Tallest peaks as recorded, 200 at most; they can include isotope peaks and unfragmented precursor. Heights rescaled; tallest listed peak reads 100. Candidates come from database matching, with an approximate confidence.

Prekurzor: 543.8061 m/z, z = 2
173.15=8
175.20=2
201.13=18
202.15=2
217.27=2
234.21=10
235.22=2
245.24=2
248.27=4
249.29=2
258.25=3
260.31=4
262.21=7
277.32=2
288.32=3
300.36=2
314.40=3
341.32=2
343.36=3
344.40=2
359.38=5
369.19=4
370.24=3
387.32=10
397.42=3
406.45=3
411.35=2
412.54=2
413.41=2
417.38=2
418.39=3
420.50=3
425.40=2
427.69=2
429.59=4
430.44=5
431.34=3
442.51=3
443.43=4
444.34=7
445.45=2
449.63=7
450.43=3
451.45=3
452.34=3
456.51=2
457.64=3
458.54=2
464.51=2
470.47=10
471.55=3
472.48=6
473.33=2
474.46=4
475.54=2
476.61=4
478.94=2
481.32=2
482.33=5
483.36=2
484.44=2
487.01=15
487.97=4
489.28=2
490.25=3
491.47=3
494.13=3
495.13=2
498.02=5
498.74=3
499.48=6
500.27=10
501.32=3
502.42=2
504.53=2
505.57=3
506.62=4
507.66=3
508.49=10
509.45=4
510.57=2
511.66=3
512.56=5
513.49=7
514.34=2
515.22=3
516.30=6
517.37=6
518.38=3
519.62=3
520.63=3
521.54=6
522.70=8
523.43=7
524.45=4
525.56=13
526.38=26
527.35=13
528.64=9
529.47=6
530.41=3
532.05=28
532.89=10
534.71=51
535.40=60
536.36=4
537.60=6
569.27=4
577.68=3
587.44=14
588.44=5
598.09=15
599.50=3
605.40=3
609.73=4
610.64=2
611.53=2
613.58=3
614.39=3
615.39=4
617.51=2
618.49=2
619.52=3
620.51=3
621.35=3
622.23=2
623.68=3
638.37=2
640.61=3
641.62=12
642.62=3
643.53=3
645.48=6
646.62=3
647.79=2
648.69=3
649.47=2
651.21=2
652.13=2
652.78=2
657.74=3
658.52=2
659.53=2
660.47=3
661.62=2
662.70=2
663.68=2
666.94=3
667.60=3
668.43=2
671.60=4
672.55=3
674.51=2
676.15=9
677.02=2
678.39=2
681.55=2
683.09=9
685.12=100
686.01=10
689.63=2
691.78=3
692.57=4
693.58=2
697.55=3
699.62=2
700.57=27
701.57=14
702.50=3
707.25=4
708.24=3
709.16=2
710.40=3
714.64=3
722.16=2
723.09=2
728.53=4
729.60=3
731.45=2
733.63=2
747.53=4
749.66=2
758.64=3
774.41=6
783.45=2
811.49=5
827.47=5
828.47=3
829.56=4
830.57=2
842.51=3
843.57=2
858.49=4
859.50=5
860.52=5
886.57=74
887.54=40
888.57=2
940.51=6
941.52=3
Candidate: AEGEIDLVLK
Match confidence: 0.99
PTMs: none
Formula: C48H83N11O17
Precursor mass error: +0.7 ppm
Cleavages seen: 8 of 9
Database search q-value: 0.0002
Measured neutral mass: 1085.598 Da
Order not fixed by the main ion series: L7-V8
Peak identities: 173.15: a2, 201.13: b2, 258.25: b3, 260.31: y2, 369.19: b4-H2O, 387.32: b4, 472.48: y4, 473.33: y4 13C, 500.27: b5, 501.32: b5 13C, 508.49: y9++, 534.71: prec-H2O++, 587.44: y5, 588.44: y5 13C, 615.39: b6, 700.57: y6, 701.57: y6 13C, 710.40: b7-H2O, 827.47: b8, 828.47: b8 13C, 829.56: y7, 830.57: y7 13C, 886.57: y8, 887.54: y8 13C, 940.51: b9, 941.52: b9 13C

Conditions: The sample under study is from Magallana gigas. Sample details: material: gill mitochondria; extract: phosphoprotein-enriched mitochondrial proteins. Proteins were digested with trypsin. Which fragmentation method? CID. Fragments were measured at unit resolution, so match them within 0.5 m/z.